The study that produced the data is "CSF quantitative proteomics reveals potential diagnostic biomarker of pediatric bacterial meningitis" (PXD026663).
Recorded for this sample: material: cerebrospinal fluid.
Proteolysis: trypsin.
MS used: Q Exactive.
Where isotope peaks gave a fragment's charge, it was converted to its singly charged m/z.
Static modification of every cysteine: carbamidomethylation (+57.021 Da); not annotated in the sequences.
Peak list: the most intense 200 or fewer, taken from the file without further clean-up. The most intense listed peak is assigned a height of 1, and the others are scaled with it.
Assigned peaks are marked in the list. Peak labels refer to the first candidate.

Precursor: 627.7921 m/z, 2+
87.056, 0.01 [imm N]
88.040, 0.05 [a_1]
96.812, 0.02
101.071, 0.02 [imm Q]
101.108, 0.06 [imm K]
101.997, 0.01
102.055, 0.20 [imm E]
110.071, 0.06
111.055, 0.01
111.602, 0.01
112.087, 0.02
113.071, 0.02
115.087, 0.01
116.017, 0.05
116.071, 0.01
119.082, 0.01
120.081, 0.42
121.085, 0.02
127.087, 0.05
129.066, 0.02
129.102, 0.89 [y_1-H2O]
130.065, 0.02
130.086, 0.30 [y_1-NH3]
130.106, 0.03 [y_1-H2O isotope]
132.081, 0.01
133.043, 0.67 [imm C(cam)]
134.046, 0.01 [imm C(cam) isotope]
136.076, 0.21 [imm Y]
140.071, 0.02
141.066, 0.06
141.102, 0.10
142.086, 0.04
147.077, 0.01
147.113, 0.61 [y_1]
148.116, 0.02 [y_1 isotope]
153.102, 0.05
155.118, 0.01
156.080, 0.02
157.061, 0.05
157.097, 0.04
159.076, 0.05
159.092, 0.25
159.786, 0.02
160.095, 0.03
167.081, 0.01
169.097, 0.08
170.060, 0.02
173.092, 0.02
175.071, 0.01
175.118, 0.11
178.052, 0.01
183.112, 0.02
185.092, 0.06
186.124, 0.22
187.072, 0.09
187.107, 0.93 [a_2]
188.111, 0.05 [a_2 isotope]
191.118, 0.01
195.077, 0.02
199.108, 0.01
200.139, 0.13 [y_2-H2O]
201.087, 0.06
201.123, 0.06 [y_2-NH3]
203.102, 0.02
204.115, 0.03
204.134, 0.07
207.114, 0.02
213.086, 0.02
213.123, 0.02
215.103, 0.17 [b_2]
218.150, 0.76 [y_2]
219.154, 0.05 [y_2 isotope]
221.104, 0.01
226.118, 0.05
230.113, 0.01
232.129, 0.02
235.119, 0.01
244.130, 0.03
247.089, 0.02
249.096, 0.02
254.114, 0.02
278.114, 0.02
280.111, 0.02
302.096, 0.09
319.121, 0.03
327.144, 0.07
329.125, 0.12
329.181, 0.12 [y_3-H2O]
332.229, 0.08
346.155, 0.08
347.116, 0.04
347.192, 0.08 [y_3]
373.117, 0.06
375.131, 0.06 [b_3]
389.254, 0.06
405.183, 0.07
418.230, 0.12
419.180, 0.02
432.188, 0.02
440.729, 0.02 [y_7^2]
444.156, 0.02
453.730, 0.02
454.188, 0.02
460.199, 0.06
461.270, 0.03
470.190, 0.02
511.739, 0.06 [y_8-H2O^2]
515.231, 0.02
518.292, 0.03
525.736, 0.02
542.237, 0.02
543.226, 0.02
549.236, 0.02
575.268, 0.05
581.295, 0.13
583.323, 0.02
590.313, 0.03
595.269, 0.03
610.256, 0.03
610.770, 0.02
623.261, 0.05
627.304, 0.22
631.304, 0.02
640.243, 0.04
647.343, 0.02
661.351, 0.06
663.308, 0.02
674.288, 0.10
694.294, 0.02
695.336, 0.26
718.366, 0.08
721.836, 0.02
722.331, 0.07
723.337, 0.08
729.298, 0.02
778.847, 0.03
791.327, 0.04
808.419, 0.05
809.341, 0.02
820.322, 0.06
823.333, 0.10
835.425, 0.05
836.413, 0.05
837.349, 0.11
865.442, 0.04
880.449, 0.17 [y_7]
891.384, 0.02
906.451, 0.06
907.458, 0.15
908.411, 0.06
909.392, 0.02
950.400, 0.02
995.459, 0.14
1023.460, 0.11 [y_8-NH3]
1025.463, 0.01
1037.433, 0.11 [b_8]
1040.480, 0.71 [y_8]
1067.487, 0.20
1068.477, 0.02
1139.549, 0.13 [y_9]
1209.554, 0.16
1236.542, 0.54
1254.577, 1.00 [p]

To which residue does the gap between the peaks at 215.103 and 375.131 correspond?
Taking the difference yields 160.028, in agreement with cysteine (C) with carbamidomethylation, residue mass 160.031.

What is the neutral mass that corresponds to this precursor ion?
1253.570 Da, the result of (m/z minus 1.00728) times 2.

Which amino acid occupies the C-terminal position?
Lysine [K].

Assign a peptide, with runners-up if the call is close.
DVCKNYQEAK
Probability: 0.99

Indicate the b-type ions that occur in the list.
b2, b3 and b8.

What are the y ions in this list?
y1, y2, y3, y7, y8 and y9.

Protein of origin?
Albumin (ALB, P02769, Bos taurus), residues 337 to 346.